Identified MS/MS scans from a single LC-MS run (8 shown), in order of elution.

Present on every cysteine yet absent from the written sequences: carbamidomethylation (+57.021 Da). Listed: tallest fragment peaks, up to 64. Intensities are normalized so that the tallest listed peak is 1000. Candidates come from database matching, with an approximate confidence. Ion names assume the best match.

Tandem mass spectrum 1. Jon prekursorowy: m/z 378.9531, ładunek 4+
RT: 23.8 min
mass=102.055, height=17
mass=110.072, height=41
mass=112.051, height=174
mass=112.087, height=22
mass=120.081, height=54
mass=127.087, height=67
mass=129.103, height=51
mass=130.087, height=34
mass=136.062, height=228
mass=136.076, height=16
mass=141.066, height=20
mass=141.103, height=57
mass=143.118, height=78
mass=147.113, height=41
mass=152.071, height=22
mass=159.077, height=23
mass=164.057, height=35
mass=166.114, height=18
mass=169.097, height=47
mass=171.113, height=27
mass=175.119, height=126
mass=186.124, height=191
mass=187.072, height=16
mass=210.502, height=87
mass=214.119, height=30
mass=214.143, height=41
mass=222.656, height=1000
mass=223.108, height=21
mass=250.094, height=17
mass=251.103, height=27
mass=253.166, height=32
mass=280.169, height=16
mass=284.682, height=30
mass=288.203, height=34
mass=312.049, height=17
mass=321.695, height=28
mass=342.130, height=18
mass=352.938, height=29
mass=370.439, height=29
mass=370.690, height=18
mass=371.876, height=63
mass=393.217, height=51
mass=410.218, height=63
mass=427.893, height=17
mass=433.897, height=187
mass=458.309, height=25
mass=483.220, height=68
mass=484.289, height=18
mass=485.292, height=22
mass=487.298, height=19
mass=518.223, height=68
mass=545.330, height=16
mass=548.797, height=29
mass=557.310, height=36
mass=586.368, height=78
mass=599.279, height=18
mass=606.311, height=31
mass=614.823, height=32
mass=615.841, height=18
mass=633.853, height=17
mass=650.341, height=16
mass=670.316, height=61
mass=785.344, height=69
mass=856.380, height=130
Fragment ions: 175.119: y_1+, 166.114: y_2++, 222.656: y_3++, 280.169: y_4++, 393.217: y_6++, 557.310: y_9++, 371.876: y_9+++, 614.823: y_10++, 410.218: y_10+++, 650.341: y_11++, 433.897: y_11+++, 214.119: b_2+, 214.143: y_3-NH3++, 548.797: y_9-NH3++, 606.311: y_10-NH3++, 186.124: a_2+, 143.118: VA-CO internal, 159.077: AD-CO internal, 171.113: VA internal, 187.072: AD internal, 342.130: PED internal, 102.055: imm. E, 112.087: imm. R-NH3
Matches:
#1 NVADATRPEDLRR	secure
Modifications: none
Monoisotopic mass: 1511.7805 Da
Precursor mass error: +1.9 ppm
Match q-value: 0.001
Source protein: Serine and arginine-rich splicing factor 12 (Srsf12, A3KG57)
Protein positions: 16-28
Order not fixed by the main ion series: N1-V2, A5-R7, P8-E9

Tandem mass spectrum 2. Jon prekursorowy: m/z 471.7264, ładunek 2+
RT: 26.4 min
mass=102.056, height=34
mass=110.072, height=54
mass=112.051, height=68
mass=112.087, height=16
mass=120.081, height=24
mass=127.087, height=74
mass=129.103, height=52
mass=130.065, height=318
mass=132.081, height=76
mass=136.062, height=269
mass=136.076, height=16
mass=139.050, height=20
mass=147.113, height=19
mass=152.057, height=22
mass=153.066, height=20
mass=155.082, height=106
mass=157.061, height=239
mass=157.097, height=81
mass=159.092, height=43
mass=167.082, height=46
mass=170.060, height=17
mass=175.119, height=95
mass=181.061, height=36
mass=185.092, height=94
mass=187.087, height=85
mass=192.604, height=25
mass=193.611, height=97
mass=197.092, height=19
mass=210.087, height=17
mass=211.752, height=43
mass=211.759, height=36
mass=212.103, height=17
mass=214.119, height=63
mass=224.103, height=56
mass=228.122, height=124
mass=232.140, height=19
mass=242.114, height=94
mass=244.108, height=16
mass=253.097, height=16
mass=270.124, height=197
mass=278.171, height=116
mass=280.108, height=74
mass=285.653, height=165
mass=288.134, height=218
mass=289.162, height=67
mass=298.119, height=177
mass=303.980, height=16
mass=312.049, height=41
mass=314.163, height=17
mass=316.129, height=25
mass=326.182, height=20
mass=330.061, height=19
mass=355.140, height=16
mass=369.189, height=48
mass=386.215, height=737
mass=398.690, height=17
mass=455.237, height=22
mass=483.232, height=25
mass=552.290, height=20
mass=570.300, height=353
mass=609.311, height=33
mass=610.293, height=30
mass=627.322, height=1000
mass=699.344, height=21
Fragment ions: 175.119: y_1+, 232.140: y_2+, 289.162: y_3+, 386.215: y_4+, 193.611: y_4++, 570.300: y_6+, 285.653: y_6++, 627.322: y_7+, 314.163: y_7++, 316.129: b_2+, 369.189: y_4-NH3+, 455.237: y_5-H2O+, 228.122: y_5-H2O++, 552.290: y_6-H2O+, 609.311: y_7-H2O+, 610.293: y_7-NH3+, 398.690: y_8-NH3++, 298.119: b_2-H2O+, 355.140: b_3-H2O+, 102.056: a_1+, 288.134: a_2+, 127.087: GP-CO internal, 155.082: GP internal, 157.097: PS-CO internal, 167.082: PS-H2O internal, 185.092: PS internal, 212.103: PGG internal, 224.103: GPS-H2O internal, 242.114: GPS internal, 244.108: WG internal, 112.087: imm. R-NH3, 159.092: imm. W
Matches:
#1 EWGPSPGGR	secure
Modifications: none
Monoisotopic mass: 941.4355 Da
Precursor mass error: +2.9 ppm
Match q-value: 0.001
Source protein: non-specific serine/threonine protein kinase (Lmtk3, A0A3B2WCD2)
Protein positions: 1029-1037
Order not fixed by the main ion series: E1-W2, P4-S5

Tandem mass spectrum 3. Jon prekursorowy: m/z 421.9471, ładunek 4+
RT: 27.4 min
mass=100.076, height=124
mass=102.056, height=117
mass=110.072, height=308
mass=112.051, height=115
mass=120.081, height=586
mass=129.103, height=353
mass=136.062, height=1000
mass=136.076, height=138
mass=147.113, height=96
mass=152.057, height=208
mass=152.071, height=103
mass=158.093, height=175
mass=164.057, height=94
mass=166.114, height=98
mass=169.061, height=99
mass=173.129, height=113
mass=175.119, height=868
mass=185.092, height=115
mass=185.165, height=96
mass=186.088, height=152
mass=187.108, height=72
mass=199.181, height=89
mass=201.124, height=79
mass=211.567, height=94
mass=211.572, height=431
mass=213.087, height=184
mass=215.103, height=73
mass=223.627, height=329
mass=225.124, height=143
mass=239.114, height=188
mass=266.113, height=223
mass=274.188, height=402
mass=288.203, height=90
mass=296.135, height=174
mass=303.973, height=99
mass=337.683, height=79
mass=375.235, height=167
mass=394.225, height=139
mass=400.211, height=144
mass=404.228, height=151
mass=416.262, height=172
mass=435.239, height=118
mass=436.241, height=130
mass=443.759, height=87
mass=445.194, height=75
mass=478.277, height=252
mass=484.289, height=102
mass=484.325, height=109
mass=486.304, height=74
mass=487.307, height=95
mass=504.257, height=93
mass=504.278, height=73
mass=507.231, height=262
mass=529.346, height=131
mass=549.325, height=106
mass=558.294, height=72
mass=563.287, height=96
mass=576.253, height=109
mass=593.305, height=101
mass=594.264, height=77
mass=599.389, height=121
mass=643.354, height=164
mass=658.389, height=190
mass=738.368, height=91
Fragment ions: 175.119: y_1+, 274.188: y_2+, 478.277: y_4+, 593.305: y_5+, 239.114: b_2+, 296.135: b_3+, 507.231: b_5+, 594.264: b_6+, 158.093: y_1-NH3+, 404.228: y_3-NH3+, 576.253: b_6-H2O+, 445.194: b_9-H2O++, 110.072: imm. H, 120.081: imm. F
Matches:
#1 HTGPNSPDTANDGFVR	secure
Modifications: none
Monoisotopic mass: 1683.7601 Da
Precursor mass error: -0.5 ppm
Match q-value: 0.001
Order not fixed by the main ion series: H1-T2, P4-N5, P7-N11, G13-F14

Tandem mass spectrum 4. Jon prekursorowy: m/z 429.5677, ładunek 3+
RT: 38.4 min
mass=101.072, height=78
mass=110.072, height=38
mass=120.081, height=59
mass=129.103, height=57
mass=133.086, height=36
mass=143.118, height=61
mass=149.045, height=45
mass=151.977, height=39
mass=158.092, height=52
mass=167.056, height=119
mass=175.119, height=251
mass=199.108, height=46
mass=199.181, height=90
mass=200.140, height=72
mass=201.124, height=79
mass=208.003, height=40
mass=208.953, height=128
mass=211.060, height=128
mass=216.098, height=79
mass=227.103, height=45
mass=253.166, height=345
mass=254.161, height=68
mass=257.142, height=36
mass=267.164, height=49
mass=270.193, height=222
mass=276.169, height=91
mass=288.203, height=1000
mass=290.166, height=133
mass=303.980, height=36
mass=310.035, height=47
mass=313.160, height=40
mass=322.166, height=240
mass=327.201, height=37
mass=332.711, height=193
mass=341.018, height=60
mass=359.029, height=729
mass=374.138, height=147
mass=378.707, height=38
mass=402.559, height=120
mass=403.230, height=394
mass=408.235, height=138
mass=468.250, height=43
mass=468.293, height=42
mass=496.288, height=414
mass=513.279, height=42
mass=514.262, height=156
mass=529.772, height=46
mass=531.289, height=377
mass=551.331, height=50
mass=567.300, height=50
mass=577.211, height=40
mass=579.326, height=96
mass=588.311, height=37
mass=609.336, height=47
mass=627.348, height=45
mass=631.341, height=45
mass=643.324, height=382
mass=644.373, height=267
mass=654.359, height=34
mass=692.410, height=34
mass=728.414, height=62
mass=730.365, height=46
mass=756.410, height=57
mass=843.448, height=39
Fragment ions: 175.119: y_1+, 288.203: y_2+, 403.230: y_3+, 531.289: y_4+, 644.373: y_5+, 270.193: b_2+, 496.288: b_4+, 643.324: b_5+, 322.166: b_5++, 756.410: b_6+, 378.707: b_6++, 158.092: y_1-NH3+, 513.279: y_4-H2O+, 514.262: y_4-NH3+, 257.142: y_4-H2O++, 627.348: y_5-NH3+, 253.166: b_2-NH3+, 579.326: b_5-CH4SO+, 313.160: b_5-H2O++, 692.410: b_6-CH4SO+, 468.293: a_4+, 728.414: a_6+, 408.235: precursor-CH4SO+++, 199.108: PE-CO internal, 227.103: PE internal, 254.161: RP internal, 374.138: PEM[+15.9949] internal, 101.072: imm. Q
Matches:
#1 LRPEM[+15.9949]LQDLR	secure
Modifications: oxidation on M5
Monoisotopic mass: 1285.6813 Da
Precursor mass error: +0.0 ppm
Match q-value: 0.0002
Source protein: Neuron-specific calcium-binding protein hippocalcin (Hpca, P84075)
Protein positions: 8-17
Order not fixed by the main ion series: L1-R2, P3-E4

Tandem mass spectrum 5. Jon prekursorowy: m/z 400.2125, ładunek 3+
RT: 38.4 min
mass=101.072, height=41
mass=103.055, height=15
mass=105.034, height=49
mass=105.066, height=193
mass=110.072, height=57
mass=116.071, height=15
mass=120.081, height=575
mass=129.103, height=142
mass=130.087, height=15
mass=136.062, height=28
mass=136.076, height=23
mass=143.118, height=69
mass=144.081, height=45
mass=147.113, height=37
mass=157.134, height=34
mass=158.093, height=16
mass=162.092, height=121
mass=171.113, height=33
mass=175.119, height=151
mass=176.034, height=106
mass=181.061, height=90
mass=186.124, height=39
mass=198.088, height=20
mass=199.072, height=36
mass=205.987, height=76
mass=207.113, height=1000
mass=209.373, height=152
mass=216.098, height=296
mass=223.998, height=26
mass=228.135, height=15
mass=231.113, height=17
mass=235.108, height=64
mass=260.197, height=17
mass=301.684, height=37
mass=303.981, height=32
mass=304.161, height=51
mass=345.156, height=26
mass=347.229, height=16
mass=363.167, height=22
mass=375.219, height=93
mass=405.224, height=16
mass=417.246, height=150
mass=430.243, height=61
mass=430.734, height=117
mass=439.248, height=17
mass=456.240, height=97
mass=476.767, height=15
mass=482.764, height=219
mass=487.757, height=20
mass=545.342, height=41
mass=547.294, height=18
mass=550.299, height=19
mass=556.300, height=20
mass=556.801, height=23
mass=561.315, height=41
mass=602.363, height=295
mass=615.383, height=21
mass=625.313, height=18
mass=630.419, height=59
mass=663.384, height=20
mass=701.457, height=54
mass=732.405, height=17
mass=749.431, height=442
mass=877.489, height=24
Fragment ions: 175.119: y_1+, 304.161: y_2+, 417.246: y_3+, 545.342: y_4+, 602.363: y_5+, 301.684: y_5++, 749.431: y_6+, 375.219: y_6++, 877.489: y_7+, 439.248: y_7++, 482.764: y_8++, 556.300: y_9++, 235.108: b_2+, 158.093: y_1-NH3+, 732.405: y_6-NH3+, 430.243: y_7-H2O++, 430.734: y_7-NH3++, 547.294: y_9-H2O++, 207.113: a_2+, 186.124: GK internal, 198.088: SQ-H2O internal, 216.098: SQ internal, 345.156: FSQ-H2O internal, 363.167: FSQ internal, 101.072: imm. Q, 120.081: imm. F, 556.801: y_9++ 13C
Matches:
#1 SFSQFGKLER	secure
Modifications: none
Monoisotopic mass: 1197.6142 Da
Precursor mass error: +1.2 ppm
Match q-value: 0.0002
Source protein: Heterogeneous nuclear ribonucleoprotein Q (Syncrip, Q7TMK9)
Protein positions: 357-366
Order not fixed by the main ion series: none
Further peaks fit a co-eluting peptide: VAGILTVK [z=2] - 147.113: y_1+, 171.113: b_2+, 228.135: b_3+, 347.229: y_3+, 630.419: y_6+, 701.457: y_7+

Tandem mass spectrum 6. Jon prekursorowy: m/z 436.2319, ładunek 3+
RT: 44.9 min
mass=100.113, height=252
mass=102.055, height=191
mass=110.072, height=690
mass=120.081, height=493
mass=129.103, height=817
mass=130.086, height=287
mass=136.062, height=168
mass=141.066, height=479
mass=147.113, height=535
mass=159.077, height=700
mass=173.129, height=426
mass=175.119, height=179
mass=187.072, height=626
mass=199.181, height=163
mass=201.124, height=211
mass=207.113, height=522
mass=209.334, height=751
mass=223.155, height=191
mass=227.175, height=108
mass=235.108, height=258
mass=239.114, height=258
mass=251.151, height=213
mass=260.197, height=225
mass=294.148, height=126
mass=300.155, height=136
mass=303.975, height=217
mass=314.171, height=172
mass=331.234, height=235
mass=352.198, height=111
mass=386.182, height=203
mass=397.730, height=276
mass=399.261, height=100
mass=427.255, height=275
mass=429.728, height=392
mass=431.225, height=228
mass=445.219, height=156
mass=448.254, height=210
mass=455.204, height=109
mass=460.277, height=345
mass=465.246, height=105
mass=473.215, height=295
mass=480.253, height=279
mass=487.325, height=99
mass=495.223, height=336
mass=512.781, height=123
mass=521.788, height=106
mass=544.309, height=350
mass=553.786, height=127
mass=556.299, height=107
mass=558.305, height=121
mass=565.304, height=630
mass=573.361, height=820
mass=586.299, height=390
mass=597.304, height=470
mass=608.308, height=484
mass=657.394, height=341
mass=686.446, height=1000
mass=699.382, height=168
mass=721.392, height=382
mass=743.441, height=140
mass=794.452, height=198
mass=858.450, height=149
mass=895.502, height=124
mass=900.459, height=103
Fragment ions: 147.113: y_1+, 294.148: y_2+, 495.223: y_4+, 608.308: y_5+, 721.392: y_6+, 858.450: y_7+, 429.728: y_7++, 480.253: y_8++, 553.786: y_9++, 597.304: y_10++, 201.124: b_2+, 586.299: b_5+, 699.382: b_6+, 129.103: y_1-H2O+, 130.086: y_1-NH3+, 544.309: y_5-CH4SO+, 657.394: y_6-CH4SO+, 352.198: y_6-H2O++, 895.502: y_8-CH4SO+, 448.254: y_8-CH4SO++, 521.788: y_9-CH4SO++, 565.304: y_10-CH4SO++, 431.225: b_4-H2O+, 794.452: b_7-H2O+, 397.730: b_7-H2O++, 173.129: a_2+, 558.305: a_5+, 386.182: FTH internal, 473.215: SFTH internal, 110.072: imm. H, 120.081: imm. F
Matches:
#1 ISFTHIISNM[+15.9949]K	secure
Modifications: oxidation on M10
Monoisotopic mass: 1305.6751 Da
Precursor mass error: -0.9 ppm
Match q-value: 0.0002
Source protein: Small ribosomal subunit protein mS31 (Mrps31, Q61733)
Protein positions: 188-198
Order not fixed by the main ion series: S8-N9

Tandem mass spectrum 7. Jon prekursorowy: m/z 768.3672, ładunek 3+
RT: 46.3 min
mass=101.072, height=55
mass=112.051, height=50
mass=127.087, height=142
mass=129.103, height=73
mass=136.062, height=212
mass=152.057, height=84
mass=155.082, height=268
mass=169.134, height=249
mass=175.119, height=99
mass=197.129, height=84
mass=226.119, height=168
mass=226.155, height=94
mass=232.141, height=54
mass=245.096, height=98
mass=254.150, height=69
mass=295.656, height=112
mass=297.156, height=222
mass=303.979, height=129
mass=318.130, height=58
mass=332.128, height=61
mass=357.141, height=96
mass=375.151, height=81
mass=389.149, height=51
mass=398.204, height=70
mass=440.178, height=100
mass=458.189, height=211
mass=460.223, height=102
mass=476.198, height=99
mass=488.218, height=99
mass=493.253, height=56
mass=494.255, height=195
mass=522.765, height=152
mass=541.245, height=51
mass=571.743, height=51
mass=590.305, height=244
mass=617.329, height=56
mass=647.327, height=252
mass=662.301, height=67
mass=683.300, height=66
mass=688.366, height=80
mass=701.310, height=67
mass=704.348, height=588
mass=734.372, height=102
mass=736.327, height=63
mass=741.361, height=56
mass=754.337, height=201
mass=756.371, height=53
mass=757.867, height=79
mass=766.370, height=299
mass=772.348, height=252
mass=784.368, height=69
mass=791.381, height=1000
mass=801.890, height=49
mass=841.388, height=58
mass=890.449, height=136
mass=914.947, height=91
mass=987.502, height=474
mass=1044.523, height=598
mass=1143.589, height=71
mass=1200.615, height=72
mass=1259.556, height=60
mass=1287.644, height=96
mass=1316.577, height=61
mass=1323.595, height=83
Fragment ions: 175.119: y_1+, 232.141: y_2+, 493.253: y_5+, 590.305: y_6+, 295.656: y_6++, 647.327: y_7+, 704.348: y_8+, 791.381: y_9+, 890.449: y_10+, 987.502: y_11+, 494.255: y_11++, 1044.523: y_12+, 522.765: y_12++, 1143.589: y_13+, 1200.615: y_14+, 1287.644: y_15+, 766.370: y_17++, 801.890: y_18++, 375.151: b_4+, 476.198: b_5+, 701.310: b_7+, 772.348: b_8+, 1259.556: b_13+, 1316.577: b_14+, 734.372: y_17-CH4SO++, 357.141: b_4-H2O+, 458.189: b_5-H2O+, 683.300: b_7-H2O+, 754.337: b_8-H2O+, 127.087: GP-CO internal, 155.082: GP internal, 169.134: PV-CO internal, 197.129: PV internal, 226.119: PQ internal, 245.096: PM[+15.9949] internal, 254.150: VGP internal, 297.156: PQA internal, 318.130: SET internal, 332.128: PM[+15.9949]S internal, 389.149: PM[+15.9949]SG internal, 398.204: TPQA internal, 488.218: PM[+15.9949]SGV internal, 541.245: PQAPM[+15.9949] internal, 101.072: imm. Q
Matches:
#1 TGSETPQAPM[+15.9949]SGVGPVSGGPGGFGR	secure
Modifications: oxidation on M10
Monoisotopic mass: 2302.0648 Da
Precursor mass error: +6.5 ppm
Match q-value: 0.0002
Source protein: Paraspeckle component 1 (Pspc1, Q8R326)
Protein positions: 483-507
Order not fixed by the main ion series: T1-E4, P6-Q7, P9-M10, G21-F23

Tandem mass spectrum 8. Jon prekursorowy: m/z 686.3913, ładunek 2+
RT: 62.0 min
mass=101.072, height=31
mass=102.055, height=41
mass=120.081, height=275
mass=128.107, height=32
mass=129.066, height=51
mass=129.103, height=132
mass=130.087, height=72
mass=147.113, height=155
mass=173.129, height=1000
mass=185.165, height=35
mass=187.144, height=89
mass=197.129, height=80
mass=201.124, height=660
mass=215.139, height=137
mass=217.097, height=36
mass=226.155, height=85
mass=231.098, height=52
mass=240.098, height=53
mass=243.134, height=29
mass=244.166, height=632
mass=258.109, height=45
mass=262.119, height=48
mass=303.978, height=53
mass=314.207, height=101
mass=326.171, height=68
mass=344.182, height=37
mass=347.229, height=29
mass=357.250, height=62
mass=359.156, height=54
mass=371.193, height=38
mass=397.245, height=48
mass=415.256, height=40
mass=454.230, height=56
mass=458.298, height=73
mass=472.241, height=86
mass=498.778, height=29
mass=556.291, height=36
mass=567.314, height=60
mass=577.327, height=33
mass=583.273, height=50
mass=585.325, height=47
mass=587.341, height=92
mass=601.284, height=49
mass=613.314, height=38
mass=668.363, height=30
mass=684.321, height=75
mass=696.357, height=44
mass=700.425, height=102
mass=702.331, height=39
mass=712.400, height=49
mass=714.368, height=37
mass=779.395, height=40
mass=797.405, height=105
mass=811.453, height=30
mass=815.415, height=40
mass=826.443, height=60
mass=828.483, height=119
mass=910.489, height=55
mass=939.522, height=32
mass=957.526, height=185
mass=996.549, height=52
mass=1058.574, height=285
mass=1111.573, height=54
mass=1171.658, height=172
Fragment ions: 147.113: y_1+, 244.166: y_2+, 357.250: y_3+, 458.298: y_4+, 587.341: y_5+, 700.425: y_6+, 828.483: y_7+, 957.526: y_8+, 1058.574: y_9+, 1171.658: y_10+, 201.124: b_2+, 314.207: b_3+, 415.256: b_4+, 129.103: y_1-H2O+, 130.087: y_1-NH3+, 226.155: y_2-H2O+, 811.453: y_7-NH3+, 939.522: y_8-H2O+, 577.327: y_10-H2O++, 397.245: b_4-H2O+, 173.129: a_2+, 187.144: LT-CO internal, 197.129: LT-H2O internal, 215.139: LT internal, 231.098: TE internal, 240.098: EQ-H2O internal, 243.134: LE internal, 258.109: EQ internal, 326.171: LTE-H2O internal, 344.182: LTE internal, 359.156: TEQ internal, 371.193: EQL internal, 472.241: LTEQ internal, 101.072: imm. Q, 102.055: imm. E
Matches:
#1 SILTEQLETIPK	secure
Modifications: none
Monoisotopic mass: 1370.7657 Da
Precursor mass error: +1.7 ppm
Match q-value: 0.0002
Source protein: Microtubule-associated protein 2 (Map2, P20357)
Protein positions: 1403-1414
Order not fixed by the main ion series: S1-I2

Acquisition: Sample organism: Mus musculus. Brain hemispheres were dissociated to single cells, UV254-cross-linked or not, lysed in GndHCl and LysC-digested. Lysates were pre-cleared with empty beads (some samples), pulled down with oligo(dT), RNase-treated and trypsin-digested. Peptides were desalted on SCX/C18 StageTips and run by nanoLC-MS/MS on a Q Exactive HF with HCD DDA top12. Experimental condition: material: brain hemisphere dissociated cells; genotype: wild type (R6/2 littermate); treatment: UV cross-linked (254 nm); extract: oligo(dT) pull-down of RNA-bound peptides; method: Q Exactive HF, C18 nanoLC, DDA. The protease used was trypsin. MS/MS fragmentation: HCD.